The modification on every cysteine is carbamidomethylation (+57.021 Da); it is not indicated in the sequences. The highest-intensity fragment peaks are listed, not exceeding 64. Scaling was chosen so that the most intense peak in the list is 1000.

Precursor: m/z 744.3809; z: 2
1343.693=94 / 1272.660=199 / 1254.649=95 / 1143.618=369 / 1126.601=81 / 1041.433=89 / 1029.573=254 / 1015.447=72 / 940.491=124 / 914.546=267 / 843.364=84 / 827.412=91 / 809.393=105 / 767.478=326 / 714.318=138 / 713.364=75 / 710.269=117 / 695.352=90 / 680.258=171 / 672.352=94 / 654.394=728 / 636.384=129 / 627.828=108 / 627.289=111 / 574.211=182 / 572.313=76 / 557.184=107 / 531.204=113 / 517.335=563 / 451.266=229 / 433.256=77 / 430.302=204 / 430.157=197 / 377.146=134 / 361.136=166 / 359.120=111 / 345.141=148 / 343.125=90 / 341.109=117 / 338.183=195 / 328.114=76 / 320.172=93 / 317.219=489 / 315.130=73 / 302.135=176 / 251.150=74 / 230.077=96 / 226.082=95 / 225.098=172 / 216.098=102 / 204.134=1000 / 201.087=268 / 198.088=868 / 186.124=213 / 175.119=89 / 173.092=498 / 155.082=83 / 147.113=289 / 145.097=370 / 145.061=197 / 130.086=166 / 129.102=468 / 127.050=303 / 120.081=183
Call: (carb)-TAENDFLHSLLGK
Conf.: 99%
Alternative assignments: none in contention
Mods: carbamylation on the N-terminus; Calculated monoisotopic mass: 1486.7416 Da; Explained intensity: 79%; Backbone bonds with an ion: 12 of 12; Order not shown by the fragments: none
Fragment assignments:
m/z 120.08: immonium F
m/z 129.10: y1-H2O
m/z 130.09: y1-NH3
m/z 145.06: b1
m/z 147.11: y1
m/z 173.09: int(AE-CO)
m/z 186.12: y2-H2O
m/z 198.09: b2-H2O
m/z 201.09: int(AE)
m/z 204.13: y2
m/z 216.10: b2
m/z 225.10: int(HS)
m/z 230.08: int(ND)
m/z 251.15: int(LH)
m/z 315.13: int(AEN)
m/z 317.22: y3
m/z 320.17: int(LHS-H2O)
m/z 338.18: int(LHS)
m/z 341.11: int(END-H2O)
m/z 345.14: b3
m/z 359.12: int(END)
m/z 377.15: int(NDF)
m/z 430.16: int(AEND)
m/z 430.30: y4
m/z 451.27: int(LHSL)
m/z 517.34: y5
m/z 557.18: b5-NH3
m/z 572.31: y10 2+
m/z 574.21: b5
m/z 627.83: y11-H2O 2+
m/z 636.38: y6-H2O
m/z 654.39: y6
m/z 672.35: y12 2+
m/z 767.48: y7
m/z 914.55: y8
m/z 1029.57: y9
m/z 1041.43: b9-NH3
m/z 1126.60: y10-NH3
m/z 1143.62: y10
m/z 1254.65: y11-H2O
m/z 1272.66: y11
m/z 1343.69: y12

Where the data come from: The biological source of the sample is Homo sapiens. Experimental condition: clinical group: histologically normal; time: adult; material: natural killer cells; extract: basic reversed-phase peptide fractionation; method: basic reversed-phase fractionation, LTQ Orbitrap Elite; fraction: 23. Tandem mass spectra were obtained by HCD.